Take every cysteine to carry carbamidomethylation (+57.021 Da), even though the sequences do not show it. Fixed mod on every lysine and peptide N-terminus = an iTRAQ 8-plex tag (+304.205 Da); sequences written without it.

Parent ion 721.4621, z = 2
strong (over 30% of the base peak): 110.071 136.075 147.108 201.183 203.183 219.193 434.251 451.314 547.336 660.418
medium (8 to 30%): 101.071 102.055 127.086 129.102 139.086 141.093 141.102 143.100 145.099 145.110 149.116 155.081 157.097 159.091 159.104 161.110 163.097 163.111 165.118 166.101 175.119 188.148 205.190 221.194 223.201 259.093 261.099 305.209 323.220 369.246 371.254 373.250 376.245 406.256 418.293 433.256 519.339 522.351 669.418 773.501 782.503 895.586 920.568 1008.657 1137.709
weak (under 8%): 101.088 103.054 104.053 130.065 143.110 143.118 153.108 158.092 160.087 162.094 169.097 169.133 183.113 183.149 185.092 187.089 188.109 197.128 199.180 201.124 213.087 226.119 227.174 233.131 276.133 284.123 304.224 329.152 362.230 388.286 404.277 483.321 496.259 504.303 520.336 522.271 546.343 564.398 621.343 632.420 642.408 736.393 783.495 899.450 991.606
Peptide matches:
* EILLFAK (confidence 95%)
Modifications: only the fixed ones
Chemical formula: C55[13C]14H116N14[15N]2O16
Theoretical neutral mass: 1440.9166 Da
Bond coverage: 6 of 6
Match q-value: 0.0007
Fragment annotation: 102.055 = immonium E; 305.209 = whole tag; 406.256 = a(1); 434.251 = b(1); 451.314 = y(1); 519.339 = a(2); 522.351 = y(2); 547.336 = b(2); 632.420 = a(3); 642.408 = b(3)-H2O; 660.418 = b(3); 669.418 = y(3); 773.501 = b(4); 782.503 = y(4); 895.586 = y(5); 920.568 = b(5); 991.606 = b(6)

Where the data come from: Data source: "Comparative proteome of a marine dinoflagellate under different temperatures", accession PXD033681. Organism of origin: Prorocentrum donghaiense. The sample: material: cells; medium: K medium in filtered seawater (30 psu); itraq mix: 19, 22, 25 and 28 °C, two biological replicates each. Proteolytic enzyme: trypsin. The measurements used Q Exactive as the mass spectrometer and HCD for fragmentation.